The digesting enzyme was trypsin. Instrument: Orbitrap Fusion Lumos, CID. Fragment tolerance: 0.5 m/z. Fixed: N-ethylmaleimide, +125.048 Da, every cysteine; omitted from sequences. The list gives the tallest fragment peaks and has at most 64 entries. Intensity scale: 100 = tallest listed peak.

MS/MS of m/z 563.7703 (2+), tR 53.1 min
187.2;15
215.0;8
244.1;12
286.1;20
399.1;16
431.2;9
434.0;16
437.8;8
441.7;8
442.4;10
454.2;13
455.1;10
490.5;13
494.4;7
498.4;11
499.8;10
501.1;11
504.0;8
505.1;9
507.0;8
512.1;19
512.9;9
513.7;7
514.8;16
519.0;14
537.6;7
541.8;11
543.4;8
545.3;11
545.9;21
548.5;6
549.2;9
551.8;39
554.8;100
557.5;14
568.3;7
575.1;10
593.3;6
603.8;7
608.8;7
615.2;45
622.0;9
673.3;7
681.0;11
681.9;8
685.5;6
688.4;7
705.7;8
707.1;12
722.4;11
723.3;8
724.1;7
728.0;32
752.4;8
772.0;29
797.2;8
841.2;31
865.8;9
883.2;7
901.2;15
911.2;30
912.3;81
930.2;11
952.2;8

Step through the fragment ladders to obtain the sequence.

The precursor's neutral mass is 1125.526 Da, given m/z 563.7703 and charge 2+.

y ladder, read from the C-terminal end, beginning with water plus a proton (19.018):
y 501.1: +482.1 = a stretch that the mass alone does not identify
y 615.2: +114.1 = N
y 728.0: +112.8 = L/I
y 841.2: +113.2 = L/I
Last y -> MH+ (whole peptide): 285.3 = a mass that would fit C(+125.05) + G, or E + R, or V + W

b ions read from the N-terminal end; the starting point is a proton (1.007):
b2 286.1: +285.1 = a mass that would fit C(+125.05) + G, or E + R, or V + W
b3 399.1: +113.0 = L/I
b4 512.1: +113.0 = L/I
b 952.2: +440.1 = a stretch that the mass alone does not identify
Final b -> MH+ less water: 156.3 = R

Given the precursor mass, the b ion at 952.2 and the y ion at 501.1 break bonds that are 325.8 apart: a gap consistent with Y + Y

Putting the steps together: [gap 285.1]LLN[gap 325.8]R. This is not a full sequence. L is written for L/I.

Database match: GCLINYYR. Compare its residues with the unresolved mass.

Gap 285.1 -> GC[Nethylmaleimide] (285.078)
Gap 325.8 -> YY (326.127)
Whole peptide: calculated 1125.528 Da, measured 1125.526.

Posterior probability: 95%
Matched peaks: y3 501.1 | y4 615.2 | y5 728.0 | y6 841.2 | b2 286.1 | b3 399.1 | b4 512.1 | b7 952.2 | prec-H2O(2+) 554.8